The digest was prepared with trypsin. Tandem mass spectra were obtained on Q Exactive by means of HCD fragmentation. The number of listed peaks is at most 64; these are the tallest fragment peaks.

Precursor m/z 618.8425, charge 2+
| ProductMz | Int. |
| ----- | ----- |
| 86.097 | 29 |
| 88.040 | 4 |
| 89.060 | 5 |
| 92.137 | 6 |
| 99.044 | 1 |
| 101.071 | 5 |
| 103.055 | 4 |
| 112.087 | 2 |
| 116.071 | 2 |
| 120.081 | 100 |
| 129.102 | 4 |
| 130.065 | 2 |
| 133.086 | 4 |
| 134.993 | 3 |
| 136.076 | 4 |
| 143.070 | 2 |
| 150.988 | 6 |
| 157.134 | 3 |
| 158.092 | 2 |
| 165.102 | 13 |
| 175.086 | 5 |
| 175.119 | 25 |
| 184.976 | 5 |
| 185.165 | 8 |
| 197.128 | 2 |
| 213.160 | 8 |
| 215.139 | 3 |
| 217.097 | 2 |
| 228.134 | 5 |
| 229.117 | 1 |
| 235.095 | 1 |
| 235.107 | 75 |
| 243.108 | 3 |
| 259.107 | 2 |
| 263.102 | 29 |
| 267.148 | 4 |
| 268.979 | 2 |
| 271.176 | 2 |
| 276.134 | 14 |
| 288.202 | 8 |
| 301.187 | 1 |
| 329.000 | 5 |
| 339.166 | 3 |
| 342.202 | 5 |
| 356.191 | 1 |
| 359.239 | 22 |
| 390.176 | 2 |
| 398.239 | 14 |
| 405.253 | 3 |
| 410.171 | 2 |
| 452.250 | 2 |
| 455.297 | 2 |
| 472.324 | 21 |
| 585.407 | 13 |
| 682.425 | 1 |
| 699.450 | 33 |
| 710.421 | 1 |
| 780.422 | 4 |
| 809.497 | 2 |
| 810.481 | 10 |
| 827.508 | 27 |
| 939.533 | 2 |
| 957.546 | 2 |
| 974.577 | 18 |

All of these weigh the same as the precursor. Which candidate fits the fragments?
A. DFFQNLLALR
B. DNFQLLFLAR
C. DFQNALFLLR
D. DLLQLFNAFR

DFFQNLLALR, candidate A.

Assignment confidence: confident
Explained peaks:
120.08: imm(F)
235.11: a2
699.45: y6
86.10: imm(L/I)
263.10: b2
827.51: y7
175.12: y1
359.24: y3
472.32: y4
974.58: y8
276.13: internal FQ
585.41: y5
810.48: y7-17
288.20: y2
228.13: internal NL
101.07: imm(Q)
88.04: a1
243.11: internal QN
158.09: y1-17
410.17: b3
390.18: internal FQN
957.55: y8-17
271.18: y2-17
112.09: imm(R-17)
455.30: y4-17
356.19: internal QNL
682.43: y6-17